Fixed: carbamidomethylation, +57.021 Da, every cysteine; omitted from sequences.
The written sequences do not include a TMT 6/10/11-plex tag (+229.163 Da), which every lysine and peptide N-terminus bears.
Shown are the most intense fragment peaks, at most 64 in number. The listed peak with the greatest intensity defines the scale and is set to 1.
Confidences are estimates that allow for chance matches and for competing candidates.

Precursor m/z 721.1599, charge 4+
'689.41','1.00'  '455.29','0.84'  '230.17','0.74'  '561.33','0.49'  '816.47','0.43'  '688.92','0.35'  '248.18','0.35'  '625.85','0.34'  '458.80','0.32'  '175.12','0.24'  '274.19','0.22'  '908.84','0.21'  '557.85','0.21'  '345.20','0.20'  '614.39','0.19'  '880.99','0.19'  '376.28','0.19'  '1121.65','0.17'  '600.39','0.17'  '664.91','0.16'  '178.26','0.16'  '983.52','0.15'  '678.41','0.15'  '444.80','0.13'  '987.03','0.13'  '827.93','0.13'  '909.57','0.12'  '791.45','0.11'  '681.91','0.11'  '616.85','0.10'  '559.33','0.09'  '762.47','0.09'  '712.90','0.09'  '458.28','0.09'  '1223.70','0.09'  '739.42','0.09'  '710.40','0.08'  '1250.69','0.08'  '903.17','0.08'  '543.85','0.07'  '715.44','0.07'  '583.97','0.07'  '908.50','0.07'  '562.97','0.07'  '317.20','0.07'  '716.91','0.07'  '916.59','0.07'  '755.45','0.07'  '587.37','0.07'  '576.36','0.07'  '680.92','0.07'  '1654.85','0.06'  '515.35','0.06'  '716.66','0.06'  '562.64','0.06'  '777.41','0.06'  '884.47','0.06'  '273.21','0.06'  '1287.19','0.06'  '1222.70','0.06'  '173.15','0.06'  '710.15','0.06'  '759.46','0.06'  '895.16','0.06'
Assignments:
| m/z | ion |
|---|---|
| 175.12 | y1 +R |
| 909.57 | y5 |
| 455.29 | y5++ |
| 1121.65 | y7 +PD |
| 561.33 | y7++ |
| 1250.69 | y8 +E |
| 625.85 | y8++ |
| 777.41 | y11++ +TSD |
| 1654.85 | y12 +T |
| 827.93 | y12++ |
| 884.47 | y13++ +I |
| 983.52 | y15++ +PT |
| 345.20 | b1 +D |
| 458.28 | b2 +L |
| 559.33 | b3 +T |
| 916.59 | b4 +K |
| 458.80 | b4++ |
| 557.85 | b6++ +PT |
| 614.39 | b7++ +I |
| 664.91 | b8++ +T |
| 715.44 | b9++ +T |
| 816.47 | b11++ +SD |
| 880.99 | b12++ +E |
| 987.03 | b14++ +PD |
| 903.17 | b18+++ |
| 515.35 | y2-NH3 |
| 678.41 | y3-NH3 |
| 616.85 | y8-H2O++ |
| 317.20 | a1 |
| 716.66 | parent-H2O++++ |
| 716.91 | parent-NH3++++ |
| 230.17 | tag ion |
Likeliest peptide: DLTKPTITTSDEPDTLYKR
Match confidence: secure
Mods: only the fixed ones; Elemental formula: C119[13C]12H216N27[15N]3O41; Error: +1.8 ppm; Bond coverage: 12 of 18; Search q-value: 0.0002; Source protein: Small ribosomal subunit protein uS10m (Mrps10, G3HR54); Location: 57-75; Measured neutral mass: 2880.610 Da; Order not fixed by the main ion series: P5-T6, S10-D11, P13-D14, T15-K18

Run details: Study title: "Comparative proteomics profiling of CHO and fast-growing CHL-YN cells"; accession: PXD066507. Material from Cricetulus griseus was analysed. Sample details: tmt channels: CHO-K1-IgG cells, CHL-YN-IgG cells, lung tissue (triplicates); fraction: 12. Protein digestion was performed with trypsin. The fragmentation method was HCD, and the measurements were made on Orbitrap Fusion Lumos.